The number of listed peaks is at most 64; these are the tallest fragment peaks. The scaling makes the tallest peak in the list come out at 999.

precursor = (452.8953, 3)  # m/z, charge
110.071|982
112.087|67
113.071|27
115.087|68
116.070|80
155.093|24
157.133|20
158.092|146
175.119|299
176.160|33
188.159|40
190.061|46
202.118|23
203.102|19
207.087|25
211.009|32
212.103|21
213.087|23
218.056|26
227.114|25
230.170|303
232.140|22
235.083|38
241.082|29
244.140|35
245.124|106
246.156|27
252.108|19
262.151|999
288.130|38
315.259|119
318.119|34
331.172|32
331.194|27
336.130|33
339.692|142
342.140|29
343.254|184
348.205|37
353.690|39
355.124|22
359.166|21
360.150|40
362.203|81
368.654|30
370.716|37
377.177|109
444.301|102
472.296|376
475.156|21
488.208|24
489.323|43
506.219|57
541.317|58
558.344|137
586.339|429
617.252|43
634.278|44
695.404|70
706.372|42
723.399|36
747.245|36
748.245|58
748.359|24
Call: [+229.1629]-LENHQEN[+0.9840]SR
Posterior probability: 99%
PTMs: a TMT 6/10/11-plex tag on the N-terminus and deamidation on N7; Calculated monoisotopic mass: 1355.6632 Da; Precursor mass error: +0.6 ppm; Explained intensity: 78%; Backbone bonds with an ion: 8 of 8; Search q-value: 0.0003
Matched peaks: 110.07 [imm. H], 112.09 [imm. R-NH3], 158.09 [y1-NH3], 175.12 [y1], 230.17 [intact tag], 244.14 [y2-H2O], 245.12 [y2-NH3], 252.11 [int NH], 262.15 [y2], 315.26 [a1], 343.25 [b1], 353.69 [b4-NH3++], 359.17 [y3-H2O], 360.15 [y3-NH3], 362.20 [b4++], 377.18 [y3], 444.30 [a2], 472.30 [b2], 488.21 [y4-H2O], 506.22 [y4], 558.34 [a3], 586.34 [b3], 617.25 [y5-NH3], 634.28 [y5], 695.40 [a4], 706.37 [b4-NH3], 723.40 [b4]

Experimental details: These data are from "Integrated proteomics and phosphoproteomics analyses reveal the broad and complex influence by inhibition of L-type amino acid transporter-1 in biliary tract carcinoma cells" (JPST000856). The sample was sourced from Homo sapiens. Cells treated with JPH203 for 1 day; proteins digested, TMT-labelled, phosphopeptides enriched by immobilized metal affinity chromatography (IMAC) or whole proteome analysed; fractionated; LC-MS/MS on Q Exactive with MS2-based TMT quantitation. Enzymatic digestion was performed using trypsin. Spectra were acquired on Q Exactive.